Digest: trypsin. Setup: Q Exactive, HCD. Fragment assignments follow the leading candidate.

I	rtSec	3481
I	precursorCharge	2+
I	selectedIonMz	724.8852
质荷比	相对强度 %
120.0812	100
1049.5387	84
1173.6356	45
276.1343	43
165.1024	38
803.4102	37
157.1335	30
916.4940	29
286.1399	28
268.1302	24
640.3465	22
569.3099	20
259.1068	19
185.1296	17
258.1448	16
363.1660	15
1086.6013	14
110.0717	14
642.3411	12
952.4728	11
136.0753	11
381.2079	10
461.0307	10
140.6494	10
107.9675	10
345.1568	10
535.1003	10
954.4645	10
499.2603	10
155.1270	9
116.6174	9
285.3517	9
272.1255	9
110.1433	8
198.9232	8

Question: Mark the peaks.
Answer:
120.0812,imm. F
1173.6356,y11
276.1343,b2
803.4102,y7
916.4940,y8
640.3465,y6
569.3099,y5
259.1068,b2-17
258.1448,int SAV
363.1660,b3
1086.6013,y10
642.3411,y12-18^2
136.0753,imm. Y
345.1568,b3-18
155.1270,y1

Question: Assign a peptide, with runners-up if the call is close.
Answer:
1. FQSAVLYAAQQSK[+8.0142] (confident, 99%)

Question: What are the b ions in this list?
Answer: b2 and b3.

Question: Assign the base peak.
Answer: The ion at m/z 120.0812 is imm. F, corresponding to the immonium ion of phenylalanine.